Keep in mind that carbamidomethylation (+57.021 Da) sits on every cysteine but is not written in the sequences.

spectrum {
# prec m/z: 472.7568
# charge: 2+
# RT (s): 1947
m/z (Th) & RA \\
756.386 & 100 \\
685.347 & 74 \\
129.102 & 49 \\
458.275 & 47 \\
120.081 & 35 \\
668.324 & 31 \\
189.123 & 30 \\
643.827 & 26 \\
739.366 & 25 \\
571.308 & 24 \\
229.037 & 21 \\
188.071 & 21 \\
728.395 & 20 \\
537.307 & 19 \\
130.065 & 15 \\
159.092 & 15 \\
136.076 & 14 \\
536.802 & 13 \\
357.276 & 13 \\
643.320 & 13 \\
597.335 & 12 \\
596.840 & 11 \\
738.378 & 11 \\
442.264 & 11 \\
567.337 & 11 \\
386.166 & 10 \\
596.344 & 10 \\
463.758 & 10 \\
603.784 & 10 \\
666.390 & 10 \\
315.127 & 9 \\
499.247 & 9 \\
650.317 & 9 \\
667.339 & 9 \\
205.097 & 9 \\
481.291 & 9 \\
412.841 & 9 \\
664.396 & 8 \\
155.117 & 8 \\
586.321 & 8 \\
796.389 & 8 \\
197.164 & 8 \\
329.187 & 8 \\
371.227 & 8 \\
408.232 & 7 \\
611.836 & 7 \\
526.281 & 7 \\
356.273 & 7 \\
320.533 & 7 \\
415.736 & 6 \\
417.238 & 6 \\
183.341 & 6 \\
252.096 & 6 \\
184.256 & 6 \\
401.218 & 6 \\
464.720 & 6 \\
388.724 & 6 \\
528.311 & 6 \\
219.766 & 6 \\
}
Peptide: KEIAENALG
Certainty: secure, 99%
Next best: n/a
Mods: none | Elemental formula: C40H69N11O15 | Backbone bonds with an ion: 5 of 8 | Neutral mass: 943.499 Da
Fragment ions: 189.12 is y2; 315.13 is AEN internal; 371.23 is b3; 386.17 is AENA internal; 442.26 is b4; 571.31 is b5; 667.34 is b6-H2O; 668.32 is b6-NH3; 685.35 is b6; 728.40 is a7; 738.38 is b7-H2O; 739.37 is b7-NH3; 756.39 is b7

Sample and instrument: Species of origin: Homo sapiens. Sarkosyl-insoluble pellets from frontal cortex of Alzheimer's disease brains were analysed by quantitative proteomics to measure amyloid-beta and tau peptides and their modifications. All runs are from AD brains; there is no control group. Conditions of this sample: material: frontal cortex; clinical group: Alzheimer's disease. The protease used was Lys-N. The peptide ions were fragmented by HCD; the mass spectrometer was Orbitrap Eclipse.